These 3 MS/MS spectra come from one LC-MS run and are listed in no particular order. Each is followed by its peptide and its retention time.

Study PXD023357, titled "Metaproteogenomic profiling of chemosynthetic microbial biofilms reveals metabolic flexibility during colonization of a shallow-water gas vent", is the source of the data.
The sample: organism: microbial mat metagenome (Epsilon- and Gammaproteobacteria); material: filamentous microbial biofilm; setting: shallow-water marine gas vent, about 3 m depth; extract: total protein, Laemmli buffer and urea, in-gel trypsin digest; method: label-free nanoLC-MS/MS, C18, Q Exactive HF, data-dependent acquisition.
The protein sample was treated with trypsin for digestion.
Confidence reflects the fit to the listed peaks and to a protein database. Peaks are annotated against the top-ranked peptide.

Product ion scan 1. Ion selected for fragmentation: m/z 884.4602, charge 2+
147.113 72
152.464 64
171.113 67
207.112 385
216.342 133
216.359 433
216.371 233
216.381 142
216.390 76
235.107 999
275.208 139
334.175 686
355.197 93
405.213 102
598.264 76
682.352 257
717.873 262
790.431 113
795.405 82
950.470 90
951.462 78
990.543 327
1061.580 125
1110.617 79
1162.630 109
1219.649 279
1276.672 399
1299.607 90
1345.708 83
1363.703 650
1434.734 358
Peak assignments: 147.11 -> y1, 275.21 -> y2, 790.43 -> y7, 990.54 -> y9, 1061.58 -> y10, 1162.63 -> y11, 1219.65 -> y12, 1276.67 -> y13, 1363.70 -> y14, 682.35 -> y14 2+, 1434.73 -> y15, 717.87 -> y15 2+, 235.11 -> b2, 334.18 -> b3, 405.21 -> b4, 207.11 -> a2, 171.11 -> internal-VA
Ranked matches:
1. SFVASGGTASLDSAIEKK, 0.99
tR = 85.3 min

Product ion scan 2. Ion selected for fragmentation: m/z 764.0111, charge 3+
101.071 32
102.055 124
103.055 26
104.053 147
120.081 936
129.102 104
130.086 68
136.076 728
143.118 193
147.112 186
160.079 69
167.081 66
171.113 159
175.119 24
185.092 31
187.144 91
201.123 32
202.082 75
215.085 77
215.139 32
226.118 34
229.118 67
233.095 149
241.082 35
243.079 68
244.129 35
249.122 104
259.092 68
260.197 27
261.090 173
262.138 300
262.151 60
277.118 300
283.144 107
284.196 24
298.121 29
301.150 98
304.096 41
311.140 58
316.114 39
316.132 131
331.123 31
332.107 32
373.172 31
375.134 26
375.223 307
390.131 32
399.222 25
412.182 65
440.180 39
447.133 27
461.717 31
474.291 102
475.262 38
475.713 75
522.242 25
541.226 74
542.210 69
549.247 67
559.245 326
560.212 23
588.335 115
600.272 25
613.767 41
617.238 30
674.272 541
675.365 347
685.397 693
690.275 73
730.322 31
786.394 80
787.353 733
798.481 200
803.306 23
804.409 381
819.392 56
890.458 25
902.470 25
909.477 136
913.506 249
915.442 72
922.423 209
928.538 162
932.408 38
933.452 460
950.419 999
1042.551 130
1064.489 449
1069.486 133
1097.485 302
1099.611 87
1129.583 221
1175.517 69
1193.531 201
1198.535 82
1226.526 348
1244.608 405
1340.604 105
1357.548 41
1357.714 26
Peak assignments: 147.11 -> y1, 262.14 -> y2, 375.22 -> y3, 474.29 -> y4, 588.34 -> y5, 675.37 -> y6, 804.41 -> y7, 933.45 -> y8, 1064.49 -> y9, 1193.53 -> y10, 1340.60 -> y11, 730.32 -> y18 3+, 559.25 -> b5, 674.27 -> b6, 787.35 -> b7, 950.42 -> b8, 475.71 -> b8 2+, 1097.49 -> b9, 549.25 -> b9 2+, 1226.53 -> b10, 613.77 -> b10 2+, 129.10 -> y1-H2O, 130.09 -> y1-NH3, 244.13 -> y2-H2O, 786.39 -> y7-H2O, 915.44 -> y8-H2O, 1175.52 -> y10-H2O, 932.41 -> b8-H2O, 922.42 -> a8, 1069.49 -> a9, 1198.54 -> a10, 201.12 -> internal-DL-CO, 202.08 -> internal-SN, 229.12 -> internal-DL, 233.10 -> internal-EM-CO, 241.08 -> internal-EE-H2O, 243.08 -> internal-EM-H2O, 249.12 -> internal-FE-CO, 259.09 -> internal-EE, 261.09 -> internal-EM, 277.12 -> internal-FE, 283.14 -> internal-YF-CO, 301.15 -> internal-SNV, 311.14 -> internal-YF, 331.12 -> internal-ESN, 390.13 -> internal-EME, 440.18 -> internal-YFE, 102.06 -> imm E, 104.05 -> imm M, 120.08 -> imm F, 136.08 -> imm Y
Ranked matches:
1. TREGN[+0.9840]DLYFEMEESNVLDK, 0.95
tR = 123.6 min

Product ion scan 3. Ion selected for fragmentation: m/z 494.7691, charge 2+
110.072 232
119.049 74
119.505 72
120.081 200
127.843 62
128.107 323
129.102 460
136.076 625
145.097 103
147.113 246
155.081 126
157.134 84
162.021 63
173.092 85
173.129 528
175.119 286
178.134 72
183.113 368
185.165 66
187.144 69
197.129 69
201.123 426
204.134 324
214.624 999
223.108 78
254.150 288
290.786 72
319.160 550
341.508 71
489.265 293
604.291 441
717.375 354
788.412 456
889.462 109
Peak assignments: 147.11 -> y1, 204.13 -> y2, 319.16 -> y3, 489.27 -> y5, 604.29 -> y6, 717.38 -> y7, 788.41 -> y8, 889.46 -> y9, 201.12 -> b2, 129.10 -> y1-H2O, 183.11 -> b2-H2O, 254.15 -> b3-H2O, 173.13 -> a2, 145.10 -> internal-TA-CO, 155.08 -> internal-TA-H2O, 173.09 -> internal-TA
Ranked matches:
1. VTALDGLN[+0.9840]GK, 0.99
tR = 60.7 min